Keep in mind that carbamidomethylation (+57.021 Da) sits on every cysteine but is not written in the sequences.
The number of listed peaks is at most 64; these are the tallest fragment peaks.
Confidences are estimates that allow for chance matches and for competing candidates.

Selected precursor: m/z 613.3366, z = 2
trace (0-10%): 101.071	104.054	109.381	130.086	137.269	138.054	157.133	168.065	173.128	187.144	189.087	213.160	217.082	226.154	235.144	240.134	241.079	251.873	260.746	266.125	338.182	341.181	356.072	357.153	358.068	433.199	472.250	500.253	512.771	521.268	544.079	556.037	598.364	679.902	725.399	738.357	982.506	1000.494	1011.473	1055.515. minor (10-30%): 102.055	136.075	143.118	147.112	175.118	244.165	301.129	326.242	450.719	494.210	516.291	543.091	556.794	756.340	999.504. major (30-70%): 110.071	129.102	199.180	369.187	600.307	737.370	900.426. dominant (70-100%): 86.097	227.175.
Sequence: ILVYHGANNPK
Estimated confidence: 99%
Mods: none | Molecular formula: C56H88N16O15 | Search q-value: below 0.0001 | Precursor neutral mass: 1224.659 Da | Order not shown by the fragments: G6-A7
Marked peaks:
86.097  imm L/I
110.071  imm H
129.102  y1-H2O+
130.086  y1-NH3+
136.075  imm Y
147.112  y1+
199.180  a2+
213.160  internal-LV
226.154  y2-H2O+
227.175  b2+
244.165  y2+
266.125  internal-HGA
301.129  internal-YH
326.242  b3+
341.181  y3-NH3+
357.153  internal-GANN
369.187  y7++
450.719  y8++
472.250  y4+
500.253  y9++
556.794  y10++
600.307  y6+
737.370  y7+
900.426  y8+
982.506  b9+
999.504  y9+

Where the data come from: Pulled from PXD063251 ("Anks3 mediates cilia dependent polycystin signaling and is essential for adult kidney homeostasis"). Organism of origin: Mus musculus. Sample details: strain: Pkd1 flox/flox; Pax8rtTA; TetOCre; material: primary kidney cell culture; extract: anti-Anks3 immunoprecipitate, 75 kDa gel band. The protease used was trypsin. Instrument used: Q Exactive Plus.